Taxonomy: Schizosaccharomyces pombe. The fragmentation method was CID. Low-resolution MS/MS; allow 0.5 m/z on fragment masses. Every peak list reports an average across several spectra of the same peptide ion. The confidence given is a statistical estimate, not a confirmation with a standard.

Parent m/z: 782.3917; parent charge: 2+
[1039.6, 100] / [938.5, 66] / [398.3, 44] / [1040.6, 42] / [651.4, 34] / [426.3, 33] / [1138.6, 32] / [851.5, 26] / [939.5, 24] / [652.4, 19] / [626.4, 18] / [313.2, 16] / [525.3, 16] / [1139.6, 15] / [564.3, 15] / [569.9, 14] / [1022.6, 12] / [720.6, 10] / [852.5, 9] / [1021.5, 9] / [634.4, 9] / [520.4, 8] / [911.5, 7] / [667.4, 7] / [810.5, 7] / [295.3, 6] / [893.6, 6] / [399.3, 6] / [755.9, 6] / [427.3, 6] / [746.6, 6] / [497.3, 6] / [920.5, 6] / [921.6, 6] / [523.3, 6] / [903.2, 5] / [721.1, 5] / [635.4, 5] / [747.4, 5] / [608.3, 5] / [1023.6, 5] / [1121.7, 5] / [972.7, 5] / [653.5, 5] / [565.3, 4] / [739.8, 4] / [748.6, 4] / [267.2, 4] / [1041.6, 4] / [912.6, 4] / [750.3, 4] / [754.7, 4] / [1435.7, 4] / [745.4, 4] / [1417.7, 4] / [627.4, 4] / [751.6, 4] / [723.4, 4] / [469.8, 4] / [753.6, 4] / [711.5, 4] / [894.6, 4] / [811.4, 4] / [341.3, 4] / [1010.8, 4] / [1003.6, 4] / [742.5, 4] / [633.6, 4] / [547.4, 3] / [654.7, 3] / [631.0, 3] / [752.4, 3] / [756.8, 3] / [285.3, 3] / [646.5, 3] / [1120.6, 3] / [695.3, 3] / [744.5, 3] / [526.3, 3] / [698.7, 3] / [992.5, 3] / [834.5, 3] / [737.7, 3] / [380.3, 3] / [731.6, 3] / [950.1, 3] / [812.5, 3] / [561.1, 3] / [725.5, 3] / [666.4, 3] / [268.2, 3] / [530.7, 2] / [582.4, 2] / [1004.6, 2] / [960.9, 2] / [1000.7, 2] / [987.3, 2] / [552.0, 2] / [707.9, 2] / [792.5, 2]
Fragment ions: 313.2 is b4+, 398.3 is a5+, 426.3 is b5+ or y7++, 497.3 is a6+, 525.3 is b6+, 526.3 is b6+ isotope, 547.4 is y4-NH3+, 564.3 is y4+, 565.3 is y4+ isotope, 569.9 is y10++, 608.3 is b7-H2O+, 626.4 is b7+, 627.4 is b7+ isotope, 634.4 is y5-NH3+, 651.4 is y5+, 652.4 is y5+ isotope, 695.3 is b8-H2O+, 834.5 is y7-NH3+, 851.5 is y7+, 852.5 is y7+ isotope, 920.5 is y8-H2O+, 938.5 is y8+, 939.5 is y8+ isotope, 1021.5 is y9-H2O+, 1022.6 is y9-NH3+, 1023.6 is y9-NH3+ isotope, 1039.6 is y9+, 1040.6 is y9+ isotope, 1120.6 is y10-H2O+, 1121.7 is y10-NH3+, 1138.6 is y10+, 1139.6 is y10+ isotope, 1417.7 is b14+
Best candidate: Q[Gln->pyro-Glu]GSGIVTSAESNFRK
Confidence: 99%
Modified residues: cyclisation to pyroglutamate on Q1
Matched intensity: 69%
Organism: Schizosaccharomyces pombe